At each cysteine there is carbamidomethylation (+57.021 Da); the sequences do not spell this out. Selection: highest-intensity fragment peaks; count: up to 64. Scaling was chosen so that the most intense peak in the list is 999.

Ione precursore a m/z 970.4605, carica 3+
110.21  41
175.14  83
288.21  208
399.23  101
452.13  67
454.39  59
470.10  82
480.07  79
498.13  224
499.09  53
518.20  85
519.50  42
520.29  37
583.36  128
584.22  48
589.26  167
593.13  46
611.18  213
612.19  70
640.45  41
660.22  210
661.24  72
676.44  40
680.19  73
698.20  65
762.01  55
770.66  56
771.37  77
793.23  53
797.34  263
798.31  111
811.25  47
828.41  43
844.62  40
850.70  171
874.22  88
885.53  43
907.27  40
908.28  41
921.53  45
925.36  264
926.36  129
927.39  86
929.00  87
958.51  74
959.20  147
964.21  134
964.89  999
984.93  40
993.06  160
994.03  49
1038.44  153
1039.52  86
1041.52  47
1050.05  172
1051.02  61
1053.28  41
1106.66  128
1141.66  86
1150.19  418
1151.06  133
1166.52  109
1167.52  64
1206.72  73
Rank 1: ECAHLSLNGASNDCTLQLQHAATELR 0.99
Molecular formula: C118H193N39O43S2; Theoretical neutral mass: 2908.3556 Da; Precursor error: +1.4 ppm; Matched intensity: 63%; Bonds covered: 19 of 25; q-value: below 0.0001; Protein match: Integrator complex subunit 14 (IntS14, Q9VPY0); Residues: 526-551; Measured neutral mass: 2908.360 Da
Interpreted peaks: y21++ = 1150.19 | y8 or b8 = 925.36 | y7 = 797.34 | b4 = 498.13 | b5 = 611.18 | y6 = 660.22 | y2 = 288.21 | y19++ = 1050.05 | y23+++ = 850.70 | y5 = 589.26 | y18++ or b18++ = 993.06 | y9 = 1038.44 | y20++ = 1106.66 | y7 13C = 798.31 | y10 = 1166.52 | y7++ or y3-H2O = 399.23 | y24+++ = 874.22 | y16++ = 929.00 | y9 13C = 1039.52 | y4 = 518.20 | y1 = 175.14 | a4 = 470.10 | b4-H2O = 480.07 | y13++ = 771.37 | b6-H2O = 680.19 | y22++ = 1206.72 | y6 13C = 661.24 | b5 13C = 612.19 | b6 = 698.20 | y10 13C = 1167.52 | b4 13C = 499.09 | b7-H2O = 793.23 | b7 = 811.25 | b5-H2O = 593.13 | y14++ = 828.41 | y15++ = 885.53 | b8-NH3 = 908.28 | b10 = 1053.28 | y11++ = 640.45

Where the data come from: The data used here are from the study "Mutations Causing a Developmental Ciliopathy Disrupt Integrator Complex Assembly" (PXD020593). Species listed for the study: Drosophila melanogaster and Homo sapiens. Experimental condition: strain: S2. Proteolysis was carried out with trypsin. Data acquired on Orbitrap Fusion. The fragment scans are low resolution (about ±0.5 m/z).